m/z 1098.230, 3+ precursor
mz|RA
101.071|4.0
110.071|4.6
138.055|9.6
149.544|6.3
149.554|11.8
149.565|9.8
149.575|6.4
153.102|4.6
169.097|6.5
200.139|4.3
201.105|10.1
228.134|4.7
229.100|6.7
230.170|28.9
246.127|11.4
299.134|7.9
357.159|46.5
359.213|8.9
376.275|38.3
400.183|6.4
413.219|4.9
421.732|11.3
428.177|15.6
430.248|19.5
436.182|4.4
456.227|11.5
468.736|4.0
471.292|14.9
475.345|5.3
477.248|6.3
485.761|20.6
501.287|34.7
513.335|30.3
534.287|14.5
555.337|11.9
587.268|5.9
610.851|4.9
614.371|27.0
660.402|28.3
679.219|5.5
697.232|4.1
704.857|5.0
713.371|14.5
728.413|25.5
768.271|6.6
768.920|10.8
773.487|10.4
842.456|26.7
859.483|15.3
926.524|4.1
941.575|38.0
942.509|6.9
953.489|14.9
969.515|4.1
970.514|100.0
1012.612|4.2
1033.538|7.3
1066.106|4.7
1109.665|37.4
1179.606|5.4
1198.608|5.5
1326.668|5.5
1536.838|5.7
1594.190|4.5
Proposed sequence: (tmt)-EAALNNQPMQVMAEPSNEPAPALFHK(tmt) (0.99)
Mods: a TMT 6/10/11-plex tag on the N-terminus and a TMT 6/10/11-plex tag on K26; Elemental formula: C139[13C]8H232N36[15N]2O43S2; Theoretical neutral mass: 3291.6786 Da; Backbone bonds with an ion: 17 of 25; Order not shown by the fragments: P8-M9, V11-E14, P15-E18, P21-A22
What each peak is: immonium Q at 101.071, immonium H at 110.071, int. PA at 169.097, int. LN-CO at 200.139, int. PM-CO at 201.105, int. LN at 228.134, int. PM at 229.100, cleaved tag at 230.170, int. PSN at 299.134, int. QPM at 357.159, b_1 at 359.213, y_1 at 376.275, int. EPSN at 428.177, b_2 at 430.248, int. PMQV at 456.227, y_6²⁺ at 471.292, b_3 at 501.287, y_2 at 513.335, y_8²⁺ at 555.337, int. PMQVM at 587.268, y_9-H2O²⁺ at 610.851, b_4 at 614.371, y_3 at 660.402, b_5 at 728.413, y_12²⁺ at 768.920, y_4 at 773.487, b_6 at 842.456, y_6 at 941.575, b_7-NH3 at 953.489, b_7 at 970.514, y_7 at 1012.612, y_8 at 1109.665, b_9 at 1198.608, b_10 at 1326.668, y_12 at 1536.838

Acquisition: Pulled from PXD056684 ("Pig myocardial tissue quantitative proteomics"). The biological material was derived from Sus scrofa domesticus. Recorded for this sample: strain: Large White; material: myocardial tissue. Digestion enzyme: trypsin. Instrument: Orbitrap Fusion; fragmentation: HCD.